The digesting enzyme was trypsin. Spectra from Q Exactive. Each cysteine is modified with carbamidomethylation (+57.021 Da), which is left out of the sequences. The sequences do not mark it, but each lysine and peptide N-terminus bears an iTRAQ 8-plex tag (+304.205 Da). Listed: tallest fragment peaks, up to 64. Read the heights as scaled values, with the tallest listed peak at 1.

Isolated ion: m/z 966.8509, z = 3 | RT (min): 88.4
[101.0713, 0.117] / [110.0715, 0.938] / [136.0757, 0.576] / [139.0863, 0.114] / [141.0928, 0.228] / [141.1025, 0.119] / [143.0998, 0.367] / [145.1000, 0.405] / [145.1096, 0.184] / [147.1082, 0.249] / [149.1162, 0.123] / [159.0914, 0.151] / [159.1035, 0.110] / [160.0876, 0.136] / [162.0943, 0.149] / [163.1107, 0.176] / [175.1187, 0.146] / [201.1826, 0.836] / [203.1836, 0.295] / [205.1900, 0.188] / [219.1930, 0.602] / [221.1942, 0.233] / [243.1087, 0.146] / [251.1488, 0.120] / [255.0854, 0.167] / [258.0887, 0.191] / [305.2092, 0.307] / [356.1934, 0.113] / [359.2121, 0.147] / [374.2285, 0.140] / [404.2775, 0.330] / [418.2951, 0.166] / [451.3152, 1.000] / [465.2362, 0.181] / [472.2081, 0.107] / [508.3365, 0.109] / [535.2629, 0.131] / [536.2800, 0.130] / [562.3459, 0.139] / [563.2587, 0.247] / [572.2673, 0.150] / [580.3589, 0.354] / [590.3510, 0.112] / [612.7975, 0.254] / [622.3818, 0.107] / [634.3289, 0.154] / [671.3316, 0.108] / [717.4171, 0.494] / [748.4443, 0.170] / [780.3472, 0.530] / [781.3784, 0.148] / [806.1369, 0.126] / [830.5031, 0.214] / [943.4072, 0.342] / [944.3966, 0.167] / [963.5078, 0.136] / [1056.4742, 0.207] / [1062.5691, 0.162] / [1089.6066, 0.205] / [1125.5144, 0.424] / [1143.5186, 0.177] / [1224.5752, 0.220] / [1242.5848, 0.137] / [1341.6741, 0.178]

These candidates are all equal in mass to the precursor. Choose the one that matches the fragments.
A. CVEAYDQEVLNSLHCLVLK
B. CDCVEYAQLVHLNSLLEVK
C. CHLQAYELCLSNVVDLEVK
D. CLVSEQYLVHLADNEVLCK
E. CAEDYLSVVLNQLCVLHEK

E. Series b and y, matched ions: 2 for A, 2 for B, 2 for C, 2 for D and 13 for E.

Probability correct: 99%
Annotation: 451.3152: y1+, 110.0715: immonium H, 136.0757: immonium Y, 780.3472: b4+, 717.4171: y3+, 1125.5144: b7-H2O+, 580.3589: y2+, 943.4072: b5+, 305.2092: tag ion, 1224.5752: b8-H2O+, 830.5031: y4+, 1089.6066: y6+, 465.2362: b1+, 1341.6741: b9+, 1143.5186: b7+, 359.2121: y3++, 243.1087: internal NQ, 562.3459: y2-H2O+, 1242.5848: b8+, 536.2800: b2+, 251.1488: internal LH, 101.0713: immonium Q, 356.1934: internal LNQ